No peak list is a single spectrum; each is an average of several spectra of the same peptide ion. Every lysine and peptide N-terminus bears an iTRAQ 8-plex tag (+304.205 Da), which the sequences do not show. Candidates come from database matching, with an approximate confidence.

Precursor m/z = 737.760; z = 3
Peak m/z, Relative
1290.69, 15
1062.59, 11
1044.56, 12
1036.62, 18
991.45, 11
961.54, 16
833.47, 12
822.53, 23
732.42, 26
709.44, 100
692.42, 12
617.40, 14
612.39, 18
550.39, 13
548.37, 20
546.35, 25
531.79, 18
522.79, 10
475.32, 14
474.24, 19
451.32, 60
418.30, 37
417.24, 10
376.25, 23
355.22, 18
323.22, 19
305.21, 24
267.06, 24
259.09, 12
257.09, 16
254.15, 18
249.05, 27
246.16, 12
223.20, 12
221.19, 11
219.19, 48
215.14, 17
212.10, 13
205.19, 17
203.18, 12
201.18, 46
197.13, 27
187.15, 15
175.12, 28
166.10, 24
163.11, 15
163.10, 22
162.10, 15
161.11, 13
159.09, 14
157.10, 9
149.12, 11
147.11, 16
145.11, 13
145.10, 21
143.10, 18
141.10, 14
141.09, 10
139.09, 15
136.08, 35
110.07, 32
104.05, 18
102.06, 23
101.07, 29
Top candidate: LQADTQTLDVLPPQVLR
Reliability: firm, 99%
Modified residues: only the fixed ones | Chemical formula: C91[13C]7H167N26[15N]O30 | Calculated mass: 2210.2577 Da | Bonds covered: 13 of 16 | Protein match: Isochorismate synthase MenF (menF, P38051) | Position in protein: 296-312 | Species: Escherichia coli
What each peak is: 709.44: y6 | 418.30: b1 | 101.07: imm Q | 175.12: y1 | 732.42: b4 | 546.35: b2 | 305.21: tag ion | 822.53: y7 | 612.39: y5 | 1036.62: y9 | 355.22: y6^2 | 961.54: b6 | 1290.69: b9 | 617.40: b3 | 1044.56: b7-H2O | 692.42: y6-NH3 | 833.47: b5 | 1062.59: b7

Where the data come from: Material from Escherichia coli was analysed. Fragmentation used: HCD.